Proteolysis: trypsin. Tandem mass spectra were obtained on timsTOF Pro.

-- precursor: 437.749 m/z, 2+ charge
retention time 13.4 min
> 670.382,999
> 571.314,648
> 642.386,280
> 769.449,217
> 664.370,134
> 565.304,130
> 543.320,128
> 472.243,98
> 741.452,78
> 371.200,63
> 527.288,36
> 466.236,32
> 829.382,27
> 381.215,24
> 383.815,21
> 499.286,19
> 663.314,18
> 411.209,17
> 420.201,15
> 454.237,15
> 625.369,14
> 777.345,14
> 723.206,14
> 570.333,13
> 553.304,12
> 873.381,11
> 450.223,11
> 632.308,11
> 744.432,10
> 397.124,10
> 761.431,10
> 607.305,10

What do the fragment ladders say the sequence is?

The neutral mass is 873.483 Da for the 2+ precursor at m/z 437.749.

b ions: N-terminus first, starting mass one proton (1.007):
b? 371.200: +370.193 = a stretch that the mass alone does not identify
b? 472.243: +101.043 = T
b? 571.314: +99.071 = V
b? 670.382: +99.068 = V
b? 769.449: +99.067 = V
Gap between the last b ion and the whole peptide (MH+, less water): 87.03 = S

From these steps alone: (370.193 Da)TVVVS.

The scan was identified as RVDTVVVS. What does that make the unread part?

370.193 Da is RVD, whose residues add up to 370.196.
Total: 873.492 Da calculated, 873.483 Da from the precursor.

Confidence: 98%
Annotation: 670.382 (b_6), 571.314 (b_5), 642.386 (a_6), 769.449 (b_7), 543.320 (a_5), 472.243 (b_4), 741.452 (a_7), 371.200 (b_3), 454.237 (b_4-H2O), 553.304 (b_5-H2O)